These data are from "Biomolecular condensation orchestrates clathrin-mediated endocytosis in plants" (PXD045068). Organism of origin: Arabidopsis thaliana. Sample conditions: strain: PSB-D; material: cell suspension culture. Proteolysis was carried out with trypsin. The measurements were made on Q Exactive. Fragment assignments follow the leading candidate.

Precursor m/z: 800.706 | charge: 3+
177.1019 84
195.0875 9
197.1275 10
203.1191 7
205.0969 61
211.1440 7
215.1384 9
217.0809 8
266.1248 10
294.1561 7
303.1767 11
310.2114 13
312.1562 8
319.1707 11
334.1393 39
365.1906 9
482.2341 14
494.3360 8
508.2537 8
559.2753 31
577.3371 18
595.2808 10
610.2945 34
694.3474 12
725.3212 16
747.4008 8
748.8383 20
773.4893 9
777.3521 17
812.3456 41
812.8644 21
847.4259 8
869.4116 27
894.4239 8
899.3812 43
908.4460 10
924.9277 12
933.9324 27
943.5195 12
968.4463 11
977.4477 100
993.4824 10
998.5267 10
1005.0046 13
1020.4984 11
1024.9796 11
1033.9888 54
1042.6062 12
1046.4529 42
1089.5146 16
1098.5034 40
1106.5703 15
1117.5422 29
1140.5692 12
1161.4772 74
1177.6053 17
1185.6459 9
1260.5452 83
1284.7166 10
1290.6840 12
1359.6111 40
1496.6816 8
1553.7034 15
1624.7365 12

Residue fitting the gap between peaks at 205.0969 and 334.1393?
The residue matching the gap of 129.0424 is glutamate (E), residue mass 129.0426.

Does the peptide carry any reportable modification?
No, there is none to report.

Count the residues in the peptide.
22 amino acid residues.

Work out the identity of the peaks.
ion	m/z
y3	319.1707
y4	482.2341
y5	610.2945
y6	725.3212
y7	812.3456
y8	899.3812
y9	1046.4529
y10	1161.4772
y11	1260.5452
y12	1359.6111
y13	1496.6816
y13²⁺	748.8383
y14	1553.7034
y14²⁺	777.3521
y15	1624.7365
y15²⁺	812.8644
y16²⁺	869.4116
y17²⁺	933.9324
y18²⁺	977.4477
y19²⁺	1033.9888
y20²⁺	1098.5034
b2	205.0969
b3	334.1393
b8	847.4259
b11	1140.5692
y17-H2O²⁺	924.9277
y18-H2O²⁺	968.4463
y19-H2O²⁺	1024.9796
y20-H2O²⁺	1089.5146
a2	177.1019
internal GH	195.0875
internal SE	217.0809
internal AGH	266.1248
internal GHV	294.1561
internal AGHV	365.1906

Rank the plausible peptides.
GFELSEIAGHVVDFSSDQYGSR 99%
Probable second peptide in the scan: VPQPVPEPVVLEPPQMFVDQR (3+, m/z 801.09): b2 197.1275, y2 303.1767, b7 747.4008, b9 943.5195, y9 1117.5422, b12 1284.7166